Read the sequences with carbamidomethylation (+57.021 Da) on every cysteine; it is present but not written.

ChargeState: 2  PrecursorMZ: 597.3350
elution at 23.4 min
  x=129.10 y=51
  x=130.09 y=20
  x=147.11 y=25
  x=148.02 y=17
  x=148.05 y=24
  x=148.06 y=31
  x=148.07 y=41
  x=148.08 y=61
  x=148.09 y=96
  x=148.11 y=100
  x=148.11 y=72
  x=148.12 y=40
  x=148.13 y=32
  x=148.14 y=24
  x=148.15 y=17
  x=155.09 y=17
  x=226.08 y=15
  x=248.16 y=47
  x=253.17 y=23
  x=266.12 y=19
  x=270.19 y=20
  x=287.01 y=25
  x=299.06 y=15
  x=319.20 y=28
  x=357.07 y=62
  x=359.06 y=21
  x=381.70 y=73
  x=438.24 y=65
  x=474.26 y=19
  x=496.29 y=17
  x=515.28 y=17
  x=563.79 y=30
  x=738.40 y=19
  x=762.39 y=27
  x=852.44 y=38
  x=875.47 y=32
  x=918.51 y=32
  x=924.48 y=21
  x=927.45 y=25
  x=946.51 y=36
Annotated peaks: 129.10 = y1-H2O+, 130.09 = y1-NH3+, 147.11 = y1+, 248.16 = y2+, 253.17 = b2-NH3+, 270.19 = b2+, 319.20 = y3+, 381.70 = b6++, 438.24 = b7++, 496.29 = b4+, 515.28 = b9-H2O++, 762.39 = b6+, 875.47 = b7+, 918.51 = a8+, 924.48 = y8+, 946.51 = b8+
Peptide: LRPEHELATK (99%)
Molecular formula: C52H88N16O16
Theoretical neutral mass: 1192.6564 Da
Precursor mass error: -0.8 ppm
Intensity explained: 38%
Backbone bonds with an ion: 6 of 9
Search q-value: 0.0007
Residues the ladder does not order: L1-R2, P3-E4, H5-E6

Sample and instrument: Proteolytic enzyme: trypsin. Recorded on Orbitrap Fusion.